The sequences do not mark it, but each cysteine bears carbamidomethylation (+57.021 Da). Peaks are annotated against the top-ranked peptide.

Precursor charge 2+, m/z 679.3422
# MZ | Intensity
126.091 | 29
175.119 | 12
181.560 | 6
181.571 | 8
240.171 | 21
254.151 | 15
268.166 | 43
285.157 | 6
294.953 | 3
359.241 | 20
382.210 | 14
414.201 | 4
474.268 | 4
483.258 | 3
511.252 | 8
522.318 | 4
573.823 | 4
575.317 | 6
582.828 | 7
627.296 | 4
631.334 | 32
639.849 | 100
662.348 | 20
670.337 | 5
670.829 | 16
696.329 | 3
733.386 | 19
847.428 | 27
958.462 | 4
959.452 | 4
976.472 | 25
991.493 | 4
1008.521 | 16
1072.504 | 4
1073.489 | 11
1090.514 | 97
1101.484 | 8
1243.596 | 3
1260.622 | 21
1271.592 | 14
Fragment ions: 175.119 -> y1 +R, 359.241 -> y3 +AL, 474.268 -> y4 +D, 575.317 -> y5 +T, 662.348 -> y6 +S, 733.386 -> y7 +A, 847.428 -> y8 +N, 976.472 -> y9 +E, 1090.514 -> y10 +N, 1260.622 -> y11 +K[Acetyl], 268.166 -> b2 +PK[Acetyl], 382.210 -> b3 +N, 511.252 -> b4 +E, 696.329 -> b6 +NA, 958.462 -> y9-H2O, 959.452 -> y9-NH3, 1072.504 -> y10-H2O, 1073.489 -> y10-NH3, 1243.596 -> y11-NH3, 240.171 -> a2, 483.258 -> a4, 670.337 -> prec-H2O²⁺, 670.829 -> prec-NH3²⁺, 285.157 -> int K[Acetyl]N, 414.201 -> int K[Acetyl]NE, 126.091 -> Imm-K(ac)-NH3
ID: PK[Acetyl]NENASTDALR
Confidence: 99%
PTMs: acetylation on K2
Chemical formula: C55H92N18O22
Error: +4.8 ppm
Intensity explained: 66%
Cleavages seen: 10 of 11
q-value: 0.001
Protein match: Putative flavin carrier protein 3 (FLC3, P53121)
Location: 681-692
Residues whose order the peaks leave open: A10-L11

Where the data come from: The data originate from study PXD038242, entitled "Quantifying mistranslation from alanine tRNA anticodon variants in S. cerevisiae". Sample origin: Saccharomyces cerevisiae. Sample conditions: material: cells; medium: medium lacking leucine and uracil. Proteolysis: trypsin. Precursors were fragmented using HCD; instrument: Orbitrap Eclipse.